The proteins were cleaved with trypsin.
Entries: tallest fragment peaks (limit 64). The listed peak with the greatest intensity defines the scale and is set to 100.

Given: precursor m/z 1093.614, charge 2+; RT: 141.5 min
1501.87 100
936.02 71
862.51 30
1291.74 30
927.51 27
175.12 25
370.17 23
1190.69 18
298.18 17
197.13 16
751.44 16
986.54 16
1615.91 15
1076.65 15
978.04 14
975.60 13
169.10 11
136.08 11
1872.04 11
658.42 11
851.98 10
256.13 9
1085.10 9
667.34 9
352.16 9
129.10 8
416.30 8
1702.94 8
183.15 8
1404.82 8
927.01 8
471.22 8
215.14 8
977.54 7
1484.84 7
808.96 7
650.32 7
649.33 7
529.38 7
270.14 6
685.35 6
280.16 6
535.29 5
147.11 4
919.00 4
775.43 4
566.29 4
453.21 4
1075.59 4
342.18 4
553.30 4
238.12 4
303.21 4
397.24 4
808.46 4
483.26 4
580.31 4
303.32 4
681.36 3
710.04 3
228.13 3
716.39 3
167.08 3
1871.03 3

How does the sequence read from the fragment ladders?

For precursor m/z 1093.614 and charge 2+: neutral mass 2185.213 Da.

With water plus a proton (19.018) as the starting point, the y ladder from the C-terminus reads:
y1 175.12: +156.10 = R
y2 303.21: +128.09 = K
y3 416.30: +113.09 = L/I
y4 529.38: +113.08 = L/I
y5 658.42: +129.04 = E
y7 862.51: +204.09 = perhaps F + G (order unknown)
y8 975.60: +113.09 = L/I
y9 1076.65: +101.05 = T
y10 1190.69: +114.04 = N
y11 1291.74: +101.05 = T
y12 1404.82: +113.08 = L/I
y13 1501.87: +97.05 = P
y14 1615.91: +114.04 = N
y15 1702.94: +87.03 = S
y17 1871.03: +168.09 = perhaps A + P (order unknown)
Intact peptide (MH+) less the final y ion: 315.19 = a stretch that the mass alone does not identify

b ladder from the N-terminus, baseline proton = 1.007:
b2 215.14: +214.13 = perhaps L/I + T (order unknown)
b? 685.35: +470.21 = a stretch that the mass alone does not identify

Across the two ladders, b 215.14 to the complement of y 1871.03: 101.06 = T

So far the sequence reads [214.13]T[168.09]SNPLTNTL[204.09]ELLKR, with masses in place of the unread parts. Read L as L or I.

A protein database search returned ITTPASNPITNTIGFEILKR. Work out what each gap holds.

IT weighs 214.132, for the gap of 214.13.
PA weighs 168.090, for the gap of 168.09.
GF weighs 204.090, for the gap of 204.09.
The whole peptide comes to 2185.211 Da, against 2185.213 measured.

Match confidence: 99%
Identified fragments: y_13 at 1501.87; y_17^2+ at 936.02; y_7 at 862.51; y_11 at 1291.74; y_17-NH3^2+ at 927.51; y_1 at 175.12; int PASN at 370.17; y_10 at 1190.69; b_3-H2O at 298.18; b_2-H2O at 197.13; y_13^2+ at 751.44; y_18^2+ at 986.54; y_14 at 1615.91; y_9 at 1076.65; y_18-NH3^2+ at 978.04; y_8 at 975.60; int PA at 169.10; y_5 at 658.42; y_15^2+ at 851.98; int PAS at 256.13; p-NH3^2+ at 1085.10; b_7-H2O at 667.34; y_3 at 416.30; y_15 at 1702.94; y_12 at 1404.82; y_17-H2O^2+ at 927.01; b_2 at 215.14; y_18-H2O^2+ at 977.54; y_13-NH3 at 1484.84; y_4 at 529.38; int TPA at 270.14; b_7 at 685.35; b_6-H2O at 553.30; int PAS-H2O at 238.12; y_2 at 303.21; y_14^2+ at 808.46; int PASNPI at 580.31; y_17 at 1871.03